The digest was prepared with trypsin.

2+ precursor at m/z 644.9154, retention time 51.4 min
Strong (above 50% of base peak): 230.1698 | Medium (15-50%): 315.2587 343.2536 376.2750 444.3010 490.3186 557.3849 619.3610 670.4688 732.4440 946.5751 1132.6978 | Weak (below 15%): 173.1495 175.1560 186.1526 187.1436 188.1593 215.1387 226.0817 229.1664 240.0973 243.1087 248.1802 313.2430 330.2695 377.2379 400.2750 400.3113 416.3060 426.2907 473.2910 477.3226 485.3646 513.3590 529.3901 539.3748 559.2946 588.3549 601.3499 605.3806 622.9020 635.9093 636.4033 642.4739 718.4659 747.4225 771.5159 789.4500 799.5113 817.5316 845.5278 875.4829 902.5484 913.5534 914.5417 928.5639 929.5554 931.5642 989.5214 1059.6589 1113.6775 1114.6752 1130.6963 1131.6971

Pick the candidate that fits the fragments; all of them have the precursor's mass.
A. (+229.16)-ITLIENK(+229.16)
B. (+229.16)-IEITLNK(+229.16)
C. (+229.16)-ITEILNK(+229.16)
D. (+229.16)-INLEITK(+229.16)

(A)

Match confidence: 99%
Matched peaks: 187.1436: internal-TL-CO, 215.1387: internal-TL, 230.1698: intact tag, 315.2587: a1, 343.2536: b1, 376.2750: y1, 416.3060: a2, 426.2907: b2-H2O, 444.3010: b2, 473.2910: y2-NH3, 490.3186: y2, 529.3901: a3, 539.3748: b3-H2O, 557.3849: b3, 601.3499: y3-H2O, 619.3610: y3, 635.9093: prec-H2O++, 636.4033: prec-NH3++, 642.4739: a4, 670.4688: b4, 732.4440: y4, 771.5159: a5, 799.5113: b5, 845.5278: y5, 913.5534: b6, 928.5639: y6-H2O, 929.5554: y6-NH3, 946.5751: y6